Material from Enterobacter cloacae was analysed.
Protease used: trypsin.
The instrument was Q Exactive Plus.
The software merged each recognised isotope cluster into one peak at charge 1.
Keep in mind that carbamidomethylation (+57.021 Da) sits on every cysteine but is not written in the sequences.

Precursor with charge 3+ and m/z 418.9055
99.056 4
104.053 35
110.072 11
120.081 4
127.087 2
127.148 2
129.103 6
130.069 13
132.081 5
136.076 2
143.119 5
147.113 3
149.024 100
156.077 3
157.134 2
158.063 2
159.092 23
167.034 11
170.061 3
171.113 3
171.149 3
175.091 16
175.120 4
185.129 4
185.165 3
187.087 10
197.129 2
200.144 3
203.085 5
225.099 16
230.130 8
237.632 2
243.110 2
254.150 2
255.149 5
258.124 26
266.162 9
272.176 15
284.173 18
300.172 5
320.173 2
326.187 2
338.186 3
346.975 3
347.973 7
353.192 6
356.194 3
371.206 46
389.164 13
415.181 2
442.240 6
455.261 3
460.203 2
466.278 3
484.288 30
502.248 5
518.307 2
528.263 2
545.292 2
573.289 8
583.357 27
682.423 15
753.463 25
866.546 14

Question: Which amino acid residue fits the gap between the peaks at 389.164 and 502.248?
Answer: Observed difference: 113.084. Matching residue: leucine or isoleucine (L/I). Residue mass: 113.084.

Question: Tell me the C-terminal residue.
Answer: Lysine, symbol K.

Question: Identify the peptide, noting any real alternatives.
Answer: MAWLAVVISHK (0.99)

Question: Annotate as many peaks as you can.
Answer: immonium M (104.053), immonium H (110.072), y1-H2O (129.103), internal-AV-CO (143.119), y1 (147.113), internal-LA-CO (157.134), immonium W (159.092), internal-AV (171.113), a2 (175.091), internal-LA (185.129), b2 (203.085), internal-SH (225.099), internal-AW-CO (230.130), internal-AW (258.124), y2-H2O (266.162), internal-WL-CO (272.176), y2 (284.173), internal-WL (300.172), y3-H2O (353.192), y3 (371.206), b3 (389.164), y4-H2O (466.278), y4 (484.288), b4 (502.248), y9-NH3^2 (518.307), a5 (545.292), b5 (573.289), y5 (583.357), y6 (682.423), y7 (753.463), y8 (866.546)

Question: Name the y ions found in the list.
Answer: y1, y2, y3, y4, y5, y6, y7 and y8.

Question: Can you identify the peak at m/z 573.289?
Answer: m/z 573.289 = b5; the first 5 residues (MAWLA), charge 1+.

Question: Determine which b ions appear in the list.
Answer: b2, b3, b4 and b5.